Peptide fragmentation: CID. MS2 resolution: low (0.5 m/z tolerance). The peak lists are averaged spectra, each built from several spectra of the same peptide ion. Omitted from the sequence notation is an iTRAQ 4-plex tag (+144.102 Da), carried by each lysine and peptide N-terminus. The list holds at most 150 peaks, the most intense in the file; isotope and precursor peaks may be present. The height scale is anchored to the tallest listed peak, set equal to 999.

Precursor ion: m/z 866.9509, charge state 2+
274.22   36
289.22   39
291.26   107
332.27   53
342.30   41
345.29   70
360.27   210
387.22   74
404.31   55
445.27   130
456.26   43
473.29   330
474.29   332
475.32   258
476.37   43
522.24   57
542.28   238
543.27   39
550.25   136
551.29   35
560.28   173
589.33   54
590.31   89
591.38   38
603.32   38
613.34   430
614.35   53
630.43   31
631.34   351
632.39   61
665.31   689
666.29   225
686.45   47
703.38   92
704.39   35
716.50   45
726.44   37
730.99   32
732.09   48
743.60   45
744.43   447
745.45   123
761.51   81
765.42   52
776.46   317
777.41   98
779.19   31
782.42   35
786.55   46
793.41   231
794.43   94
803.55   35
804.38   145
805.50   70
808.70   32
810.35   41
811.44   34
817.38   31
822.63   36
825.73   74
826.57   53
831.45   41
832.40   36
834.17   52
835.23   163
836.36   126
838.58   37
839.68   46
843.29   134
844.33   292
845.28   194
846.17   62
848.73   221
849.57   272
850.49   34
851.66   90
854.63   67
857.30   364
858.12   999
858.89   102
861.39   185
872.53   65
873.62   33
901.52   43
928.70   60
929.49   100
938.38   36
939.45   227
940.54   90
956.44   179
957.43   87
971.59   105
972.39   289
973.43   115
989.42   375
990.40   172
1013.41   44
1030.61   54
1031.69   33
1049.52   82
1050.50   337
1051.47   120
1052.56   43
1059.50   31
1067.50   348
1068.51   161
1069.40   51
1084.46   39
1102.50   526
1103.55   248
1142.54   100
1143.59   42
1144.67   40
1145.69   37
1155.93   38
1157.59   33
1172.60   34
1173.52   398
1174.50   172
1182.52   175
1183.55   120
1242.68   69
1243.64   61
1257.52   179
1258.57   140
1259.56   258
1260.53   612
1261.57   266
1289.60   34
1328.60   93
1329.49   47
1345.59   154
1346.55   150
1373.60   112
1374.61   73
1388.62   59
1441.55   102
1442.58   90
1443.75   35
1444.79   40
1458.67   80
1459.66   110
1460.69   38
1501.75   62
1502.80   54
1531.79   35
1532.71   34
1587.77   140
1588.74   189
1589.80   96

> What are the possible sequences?
GSALSALQGTNDEIGR, 99%

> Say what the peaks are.
289.22 is b2 | 345.29 is y3 | 360.27 is b3 | 445.27 is a4 | 473.29 is b4 | 474.29 is y4 | 542.28 is b5-H2O | 543.27 is b5-H2O isotope | 560.28 is b5 | 589.33 is y5 | 603.32 is a6 | 613.34 is b6-H2O | 614.35 is b6-H2O isotope | 631.34 is b6 | 632.39 is b6 isotope | 703.38 is y6 | 704.39 is y6 isotope | 726.44 is b7-H2O | 744.43 is b7 | 745.45 is b7 isotope | 804.38 is y7 | 805.50 is y7 isotope | 844.33 is y8-NH3 | 845.28 is y8-NH3 isotope | 858.12 is prec-H2O++ | 861.39 is y8 | 872.53 is b8 | 873.62 is b8 isotope | 901.52 is a9 | 929.49 is b9 | 972.39 is y9-NH3 | 973.43 is y9-NH3 isotope | 989.42 is y9 | 990.40 is y9 isotope | 1013.41 is b10-NH3 | 1030.61 is b10 | 1031.69 is b10 isotope | 1084.46 is y10-H2O | 1102.50 is y10 | 1103.55 is y10 isotope | 1173.52 is y11 | 1174.50 is y11 isotope | 1259.56 is b12 | 1260.53 is y12 | 1261.57 is y12 isotope | 1373.60 is y13 | 1374.61 is y13 isotope | 1388.62 is b13 | 1444.79 is y14 | 1501.75 is b14 | 1502.80 is b14 isotope | 1531.79 is y15 | 1532.71 is y15 isotope

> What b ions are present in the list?
b2, b3, b4, b5, b6, b7, b8, b9, b10, b12, b13 and b14.